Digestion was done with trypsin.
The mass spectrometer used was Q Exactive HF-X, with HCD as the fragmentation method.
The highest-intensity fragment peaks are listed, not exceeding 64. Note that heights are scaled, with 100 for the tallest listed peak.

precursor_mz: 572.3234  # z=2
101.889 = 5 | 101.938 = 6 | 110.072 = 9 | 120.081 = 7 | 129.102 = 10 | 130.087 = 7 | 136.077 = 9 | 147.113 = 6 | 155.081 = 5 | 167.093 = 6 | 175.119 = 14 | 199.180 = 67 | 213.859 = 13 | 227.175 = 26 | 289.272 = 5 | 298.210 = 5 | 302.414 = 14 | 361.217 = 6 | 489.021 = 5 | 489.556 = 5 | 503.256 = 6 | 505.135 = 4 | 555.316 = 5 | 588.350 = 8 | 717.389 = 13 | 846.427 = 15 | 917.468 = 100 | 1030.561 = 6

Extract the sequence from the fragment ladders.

From precursor m/z 572.3234 and charge 2+, the neutral mass comes to 1142.632 Da.

The y series is read from the C-terminus and starts from water plus a proton (19.018):
y1 175.119: +156.101 = R
y? 361.217: +186.098 = a gap that fits W, or S + V (order open)
y? 588.350: +227.133 = a gap that fits A + R, or L/I + N, or Q + V (order open)
y? 717.389: +129.039 = E
y? 846.427: +129.038 = E
y? 917.468: +71.041 = A
y? 1030.561: +113.093 = L/I
From the final y ion to the whole peptide (MH+): 113.08 = L/I

b series read N-terminus first; origin at a proton (1.007):
b2 227.175: +226.168 = tentatively L/I + L/I
b3 298.210: +71.035 = A

So far the sequence reads LLAEE(227.133 Da)(186.098 Da)R, with masses in place of the unread parts. Each L may be isoleucine.

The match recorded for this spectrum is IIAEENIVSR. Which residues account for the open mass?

227.133: NI, 227.127 by calculation
186.098: VS, 186.100 by calculation
Whole peptide: calculated 1142.630 Da, measured 1142.632.

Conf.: 99%
Interpreted peaks:
175.119 y1
199.180 a2
227.175 b2
298.210 b3
361.217 y3
588.350 y5
717.389 y6
846.427 y7
917.468 y8
1030.561 y9